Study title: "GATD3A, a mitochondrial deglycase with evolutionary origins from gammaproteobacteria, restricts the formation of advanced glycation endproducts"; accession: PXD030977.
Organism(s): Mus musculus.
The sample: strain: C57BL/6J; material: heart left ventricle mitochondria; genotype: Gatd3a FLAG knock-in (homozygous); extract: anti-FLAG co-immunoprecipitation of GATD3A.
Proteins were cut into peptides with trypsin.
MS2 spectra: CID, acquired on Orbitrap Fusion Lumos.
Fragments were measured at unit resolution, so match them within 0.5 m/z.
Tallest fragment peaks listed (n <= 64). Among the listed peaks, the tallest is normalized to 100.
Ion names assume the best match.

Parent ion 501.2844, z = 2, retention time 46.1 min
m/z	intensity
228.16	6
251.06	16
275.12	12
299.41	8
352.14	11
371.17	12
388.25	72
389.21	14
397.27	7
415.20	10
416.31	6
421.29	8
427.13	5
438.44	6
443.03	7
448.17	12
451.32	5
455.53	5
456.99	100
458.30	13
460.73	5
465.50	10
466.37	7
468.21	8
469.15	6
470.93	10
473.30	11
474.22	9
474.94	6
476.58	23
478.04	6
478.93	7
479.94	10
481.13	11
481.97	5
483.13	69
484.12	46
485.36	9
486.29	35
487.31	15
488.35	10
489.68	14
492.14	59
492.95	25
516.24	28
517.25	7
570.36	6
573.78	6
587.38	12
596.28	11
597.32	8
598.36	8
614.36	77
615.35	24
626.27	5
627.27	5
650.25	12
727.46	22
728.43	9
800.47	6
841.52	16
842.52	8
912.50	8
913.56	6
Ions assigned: 275.12 is y3, 388.25 is y4, 516.24 is y5, 587.38 is y6, 415.20 is b4, 486.29 is b5, 614.36 is b6, 727.46 is b7, 841.52 is b8, 912.50 is b9, 371.17 is y4-17, 570.36 is y6-17, 397.27 is b4-18, 468.21 is b5-18, 596.28 is b6-18, 458.30 is a5, 492.14 is parent-18^2, 389.21 is y4 iso1, 487.31 is b5 iso1, 517.25 is y5 iso1, 615.35 is b6 iso1, 728.43 is b7 iso1, 842.52 is b8 iso1
Best match: ITSLAQLNAA (confident)
Mods: none
Elemental formula: C43H76N12O15
Theoretical neutral mass: 1000.5553 Da
Mass error: -1.1 ppm
Backbone bonds with an ion: 6 of 9
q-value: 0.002
Termini: one end was not made by the enzyme
Residues whose order the peaks leave open: I1-L4